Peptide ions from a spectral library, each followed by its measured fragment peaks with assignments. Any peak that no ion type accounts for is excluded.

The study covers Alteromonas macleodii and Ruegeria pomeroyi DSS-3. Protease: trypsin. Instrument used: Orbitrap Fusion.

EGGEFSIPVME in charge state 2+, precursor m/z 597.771
1) 169.0605;6.6% "b2-H2O"
2) 169.1334;45.8% "PV-CO internal"
3) 187.0712;31.6% "b2"
4) 197.1283;55.7% "PV internal"
5) 201.1232;3.4% "SI internal"
6) 203.1206;4.7% "VM-CO internal"
7) 207.1128;3.2% "FS-CO internal"
8) 217.0978;3.8% "FS-H2O internal"
9) 231.1153;7.5% "VM internal"
10) 235.1076;4.3% "FS internal"
11) 244.0924;20.9% "b3"
12) 261.0900;4.2% "y2-H2O"
13) 277.1181;9.2% "EF internal"
14) 279.1007;100.0% "y2"
15) 328.1677;17.0% "PVM internal"
16) 334.1394;9.9% "GEF internal"
17) 355.1243;23.2% "b4-H2O"
18) 373.1348;13.0% "b4"
19) 378.1691;4.0% "y3"
20) 391.1609;8.1% "GGEF internal"
21) 475.2236;46.0% "y4"
22) 492.2098;3.1% "a5"
23) 502.1932;9.1% "b5-H2O"
24) 520.2027;5.0% "b5"
25) 589.2219;12.1% "b6-H2O"
26) 607.2342;5.2% "b6"
27) 692.3232;3.5% "a7"
28) 702.3077;11.1% "b7-H2O"
29) 720.3200;7.4% "b7"
Probability: 0.99

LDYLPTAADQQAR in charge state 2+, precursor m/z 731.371
1) 171.1123;3.4% "PT-CO internal"
2) 175.1186;6.3% "y1"
3) 181.0963;2.2% "PT-H2O internal"
4) 199.1073;4.6% "PT internal"
5) 201.1235;3.5% "a2"
6) 229.1178;16.6% "b2"
7) 249.1593;6.6% "YL-CO internal"
8) 251.1024;2.4% "DY-CO internal"
9) 252.1325;1.9% "PTA-H2O internal"
10) 257.1241;1.6% "QQ internal"
11) 270.1440;1.5% "PTA internal"
12) 277.1534;1.8% "YL internal"
13) 279.0969;3.5% "DY internal"
14) 364.1858;3.0% "a3"
15) 374.1701;1.6% "b3-H2O"
16) 392.1808;34.9% "b3"
17) 456.2078;2.1% "PTAAD internal"
18) 479.2408;13.2% "y9^2"
19) 502.2725;15.8% "y4"
20) 617.2991;5.0% "y5"
21) 688.3337;7.9% "y6"
22) 759.3723;11.4% "y7"
23) 860.4195;12.1% "y8"
24) 939.4625;5.5% "y9-H2O"
25) 940.4502;5.2% "y9-NH3"
26) 957.4729;100.0% "y9"
27) 1070.5527;4.7% "y10"
28) 1233.6198;1.7% "y11"
Probability: 0.99

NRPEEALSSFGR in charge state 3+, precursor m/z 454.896
1) 158.0921;14.0% "y1-NH3"
2) 173.1276;5.6% "LS-CO internal"
3) 175.1186;40.8% "y1"
4) 183.1125;5.0% "LS-H2O internal"
5) 201.1230;19.6% "LS internal"
6) 215.1160;9.2% "y2-NH3"
7) 232.1404;13.3% "y2"
8) 254.1242;15.0% "b2-NH3"
9) 271.1510;14.5% "b2"
10) 313.6469;6.4% "b5^2"
11) 349.1664;6.8% "b6^2"
12) 362.1806;8.9% "y3-NH3"
13) 379.2075;24.8% "y3"
14) 401.2016;12.3% "EALS internal"
15) 466.2399;47.6% "y4"
16) 497.2471;21.2% "b4"
17) 535.2582;7.0% "y5-H2O"
18) 553.2722;100.0% "y5"
19) 626.2876;71.3% "b5"
20) 648.3452;6.2% "y6-H2O"
21) 666.3555;16.8% "y6"
22) 669.3300;23.6% "a6"
23) 697.3210;73.5% "b6"
24) 782.4127;8.4% "a7"
25) 810.4106;8.6% "b7"
Probability: 0.99